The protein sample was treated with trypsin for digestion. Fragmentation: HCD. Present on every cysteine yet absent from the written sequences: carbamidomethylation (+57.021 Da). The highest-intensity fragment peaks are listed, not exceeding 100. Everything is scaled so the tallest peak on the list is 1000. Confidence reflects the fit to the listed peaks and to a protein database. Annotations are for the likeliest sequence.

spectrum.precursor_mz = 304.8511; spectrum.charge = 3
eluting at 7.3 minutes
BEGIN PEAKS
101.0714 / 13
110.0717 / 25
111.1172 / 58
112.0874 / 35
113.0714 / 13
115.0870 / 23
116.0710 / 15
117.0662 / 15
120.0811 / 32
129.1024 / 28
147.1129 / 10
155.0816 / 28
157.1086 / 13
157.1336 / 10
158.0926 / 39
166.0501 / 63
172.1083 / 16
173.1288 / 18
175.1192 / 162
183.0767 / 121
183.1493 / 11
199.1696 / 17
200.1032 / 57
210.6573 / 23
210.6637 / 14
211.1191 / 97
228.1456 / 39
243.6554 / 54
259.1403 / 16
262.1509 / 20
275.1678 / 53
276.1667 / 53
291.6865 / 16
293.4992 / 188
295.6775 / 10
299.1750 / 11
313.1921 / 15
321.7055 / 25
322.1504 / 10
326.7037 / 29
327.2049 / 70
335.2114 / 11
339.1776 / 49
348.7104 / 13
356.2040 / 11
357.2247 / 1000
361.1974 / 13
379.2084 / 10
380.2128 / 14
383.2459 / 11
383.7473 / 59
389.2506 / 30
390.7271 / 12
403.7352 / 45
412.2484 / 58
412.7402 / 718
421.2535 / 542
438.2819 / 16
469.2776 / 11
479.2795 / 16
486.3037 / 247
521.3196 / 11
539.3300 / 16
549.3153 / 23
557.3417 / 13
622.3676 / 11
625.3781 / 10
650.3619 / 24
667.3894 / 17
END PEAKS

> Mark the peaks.
175.1192 = y1; 276.1667 = y2; 389.2506 = y3; 486.3037 = y4; 243.6554 = y4^2; 321.7055 = y5^2; 357.2247 = y6^2; 421.2535 = y7^2; 200.1032 = b2; 157.1086 = y1-18; 158.0926 = y1-17; 259.1403 = y2-17; 469.2776 = y4-17; 625.3781 = y5-17; 313.1921 = y5-17^2; 348.7104 = y6-17^2; 412.2484 = y7-18^2; 412.7402 = y7-17^2; 183.0767 = b2-17; 172.1083 = a2; 299.1750 = parent-17^3; 228.1456 = int. AR; 356.2040 = int. QAR; 438.2819 = int. ARPL; 101.0714 = imm(Q); 112.0874 = imm(R-17)

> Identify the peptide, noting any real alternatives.
AQARPLTR (almost certain, 99%)

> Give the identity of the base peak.
Ion y6^2 is the peak at m/z 357.2247: the last 6 residues (ARPLTR), charge 2+.

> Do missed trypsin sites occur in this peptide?
It has none.

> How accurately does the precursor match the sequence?
The error is +1.5 ppm relative to the theoretical m/z of 304.8506.